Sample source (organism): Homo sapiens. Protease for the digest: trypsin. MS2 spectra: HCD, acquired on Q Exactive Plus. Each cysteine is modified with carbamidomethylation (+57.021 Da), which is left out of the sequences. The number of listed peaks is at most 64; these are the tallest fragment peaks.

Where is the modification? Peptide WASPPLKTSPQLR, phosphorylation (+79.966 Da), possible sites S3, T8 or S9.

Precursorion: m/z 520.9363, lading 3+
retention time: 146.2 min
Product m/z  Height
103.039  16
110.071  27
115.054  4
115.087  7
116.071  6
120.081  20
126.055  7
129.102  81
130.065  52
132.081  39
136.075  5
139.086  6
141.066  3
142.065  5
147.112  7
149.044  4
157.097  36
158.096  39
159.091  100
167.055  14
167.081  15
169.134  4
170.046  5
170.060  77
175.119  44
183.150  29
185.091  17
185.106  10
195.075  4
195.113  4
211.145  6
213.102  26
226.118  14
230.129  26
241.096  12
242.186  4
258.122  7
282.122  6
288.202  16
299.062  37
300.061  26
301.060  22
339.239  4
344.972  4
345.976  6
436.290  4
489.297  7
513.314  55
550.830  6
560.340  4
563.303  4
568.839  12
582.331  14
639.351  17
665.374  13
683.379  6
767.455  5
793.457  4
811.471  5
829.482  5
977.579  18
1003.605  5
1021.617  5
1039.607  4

Modification at S3 explains y10^2 at 568.839, y7 at 829.482 and y9 at 1039.607; modification at T8 does not. S3 fits y10^2 at 568.839, y7 at 829.482 and y9 at 1039.607; the alternative, S9, fails to. The position is S3, as in WAS(+79.97)PPLKTSPQLR.

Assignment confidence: probable
Peak labels: 159.091 -> immonium W | 175.119 -> y1 | 230.129 -> a2 | 258.122 -> b2 | 288.202 -> y2 | 339.239 -> int. PLK | 436.290 -> int. PPLK | 513.314 -> y4 | 568.839 -> y10^2 | 582.331 -> y5-18 | 683.379 -> y6-18 | 811.471 -> y7-18 | 829.482 -> y7 | 1021.617 -> y9-18 | 1039.607 -> y9